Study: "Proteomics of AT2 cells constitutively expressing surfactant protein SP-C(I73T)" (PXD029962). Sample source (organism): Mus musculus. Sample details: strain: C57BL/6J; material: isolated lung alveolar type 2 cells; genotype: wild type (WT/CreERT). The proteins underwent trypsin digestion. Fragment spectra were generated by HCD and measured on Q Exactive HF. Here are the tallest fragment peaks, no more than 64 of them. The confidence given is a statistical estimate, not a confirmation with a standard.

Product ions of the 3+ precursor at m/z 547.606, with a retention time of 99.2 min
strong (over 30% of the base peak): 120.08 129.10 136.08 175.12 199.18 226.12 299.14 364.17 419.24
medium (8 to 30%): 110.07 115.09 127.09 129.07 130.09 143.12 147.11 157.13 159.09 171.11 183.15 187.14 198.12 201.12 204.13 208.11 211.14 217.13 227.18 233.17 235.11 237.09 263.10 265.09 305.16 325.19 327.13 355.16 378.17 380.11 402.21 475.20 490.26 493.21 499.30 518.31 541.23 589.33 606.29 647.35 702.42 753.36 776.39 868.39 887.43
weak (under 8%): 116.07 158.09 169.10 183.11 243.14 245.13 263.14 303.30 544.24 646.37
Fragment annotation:
175.12 → y1 +R
419.24 → y3 +PF
518.31 → y4 +V
647.35 → y5 +E
776.39 → y6 +E
327.13 → b2 +YY
541.23 → b4 +VD
158.09 → y1-17
305.16 → y2-17
402.21 → y3-17
887.43 → y7-17
299.14 → a2
325.19 → int. VPQ
355.16 → int. PQE
378.17 → int. YVD
120.08 → F immonium
136.08 → Y immonium
Interpretation: YYVDVPQEEVPFR
Posterior probability: 99%
Mods: none
Chemical formula: C77H109N17O23
Theoretical neutral mass: 1639.7882 Da
Explained intensity: 38%
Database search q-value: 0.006
Source protein: Tubulin-specific chaperone cofactor E-like protein (Tbcel, Q8C5W3)
Neutral mass: 1639.796 Da